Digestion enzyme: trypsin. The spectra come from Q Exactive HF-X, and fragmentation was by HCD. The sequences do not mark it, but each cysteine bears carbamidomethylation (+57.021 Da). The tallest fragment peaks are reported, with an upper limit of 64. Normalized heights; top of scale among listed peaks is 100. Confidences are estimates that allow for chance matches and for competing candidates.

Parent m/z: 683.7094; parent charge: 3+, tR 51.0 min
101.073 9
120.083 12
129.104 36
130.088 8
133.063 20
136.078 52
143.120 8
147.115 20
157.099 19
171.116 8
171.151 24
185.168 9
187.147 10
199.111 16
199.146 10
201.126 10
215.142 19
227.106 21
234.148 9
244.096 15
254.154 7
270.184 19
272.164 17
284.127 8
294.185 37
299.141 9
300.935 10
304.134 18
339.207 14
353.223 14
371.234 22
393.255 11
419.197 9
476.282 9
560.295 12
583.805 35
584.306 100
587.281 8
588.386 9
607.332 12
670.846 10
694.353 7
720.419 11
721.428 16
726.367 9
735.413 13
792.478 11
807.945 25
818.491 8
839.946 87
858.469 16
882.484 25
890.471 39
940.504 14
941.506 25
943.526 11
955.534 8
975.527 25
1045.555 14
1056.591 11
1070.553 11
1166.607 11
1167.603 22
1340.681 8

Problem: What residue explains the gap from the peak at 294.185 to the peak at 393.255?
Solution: The interval measures 99.070 and matches valine (V), residue mass 99.068.

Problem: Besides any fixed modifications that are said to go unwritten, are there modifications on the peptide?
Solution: Yes, the following: oxidation on M9.

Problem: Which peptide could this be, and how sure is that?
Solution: {"VGITPLQHM[Oxidation]TYASQLVFK": "near certain"}

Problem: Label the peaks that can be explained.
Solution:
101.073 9 imm. Q
120.083 12 imm. F
129.104 36 a2
130.088 8 y1-NH3
133.063 20 unassigned
136.078 52 imm. Y
143.120 8 int. GI-CO
147.115 20 y1
157.099 19 b2
171.116 8 int. GI
171.151 24 unassigned
185.168 9 unassigned
187.147 10 int. IT-CO
199.111 16 int. TP
199.146 10 unassigned
201.126 10 unassigned
215.142 19 int. IT
227.106 21 unassigned
234.148 9 unassigned
244.096 15 unassigned
254.154 7 int. GIT-H2O
270.184 19 b3
272.164 17 int. GIT
284.127 8 unassigned
294.185 37 y2
299.141 9 unassigned
300.935 10 unassigned
304.134 18 unassigned
339.207 14 int. PLQ
353.223 14 b4-H2O
371.234 22 b4
393.255 11 y3
419.197 9 unassigned
476.282 9 unassigned
560.295 12 unassigned
583.805 35 unassigned
584.306 100 unassigned
587.281 8 unassigned
588.386 9 unassigned
607.332 12 unassigned
670.846 10 y11++
694.353 7 unassigned
720.419 11 unassigned
721.428 16 y6
726.367 9 y12-NH3++
735.413 13 unassigned
792.478 11 y7
807.945 25 y14-CH4SO++
818.491 8 unassigned
839.946 87 y14++
858.469 16 y15-CH4SO++
882.484 25 unassigned
890.471 39 y15++
940.504 14 unassigned
941.506 25 unassigned
943.526 11 y17-CH4SO++
955.534 8 y8
975.527 25 y17++
1045.555 14 unassigned
1056.591 11 y9
1070.553 11 unassigned
1166.607 11 unassigned
1167.603 22 unassigned
1340.681 8 y11
Another precursor seems to contribute: VVPEGYLMTVTR (2+, m/z 682.88): 199.146 -> b2, 607.332 -> y5, 720.419 -> y6, 940.504 -> y8, 1166.607 -> y10